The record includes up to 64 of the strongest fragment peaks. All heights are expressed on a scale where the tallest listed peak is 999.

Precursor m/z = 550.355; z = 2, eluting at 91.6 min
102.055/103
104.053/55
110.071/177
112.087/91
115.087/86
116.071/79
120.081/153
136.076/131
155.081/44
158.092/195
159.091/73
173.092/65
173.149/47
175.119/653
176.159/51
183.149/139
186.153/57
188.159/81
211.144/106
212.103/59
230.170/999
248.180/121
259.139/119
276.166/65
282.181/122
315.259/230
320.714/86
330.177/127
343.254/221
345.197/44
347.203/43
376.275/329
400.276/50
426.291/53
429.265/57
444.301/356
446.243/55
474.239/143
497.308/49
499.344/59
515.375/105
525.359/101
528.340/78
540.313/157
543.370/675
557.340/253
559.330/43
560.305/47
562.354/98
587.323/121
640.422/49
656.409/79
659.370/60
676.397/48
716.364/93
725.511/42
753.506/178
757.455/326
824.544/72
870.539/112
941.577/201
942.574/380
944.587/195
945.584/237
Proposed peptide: (+229.16)-ITVPIATR
Assignment confidence: confident, 99%
Calculated mass: 1098.6964 Da; Matched intensity: 59%; Bond coverage: 7 of 7; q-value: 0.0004; Source protein: Integrin alpha-11 (Itga11, P61622); Measured neutral mass: 1098.695 Da; Residues whose order the peaks leave open: none
Annotated peaks: imm R-NH3 112.087, internal-AT-H2O 155.081, y1-NH3 158.092, internal-AT 173.092, y1 175.119, internal-PI-CO 183.149, internal-PI 211.144, intact tag 230.170, y2-NH3 259.139, y2 276.166, internal-PIA 282.181, a1 315.259, y3-NH3 330.177, b1 343.254, y3 347.203, b2-H2O 426.291, b2 444.301, a3 515.375, b3-H2O 525.359, y5-NH3 540.313, b3 543.370, y5 557.340, b4 640.422, y6 656.409, a5 725.511, b5 753.506, y7 757.455, b6 824.544

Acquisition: Sample origin: Mus musculus. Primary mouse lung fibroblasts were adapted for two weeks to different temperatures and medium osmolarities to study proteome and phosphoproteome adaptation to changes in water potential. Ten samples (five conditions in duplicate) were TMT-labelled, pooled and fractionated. Sample details: material: primary lung fibroblasts; tmt channels: control, hypoosmotic, hyperosmotic, low temperature, high temperature (duplicates) mixed in one run. enzyme=trypsin. Instrument = Q Exactive; fragmentation = HCD.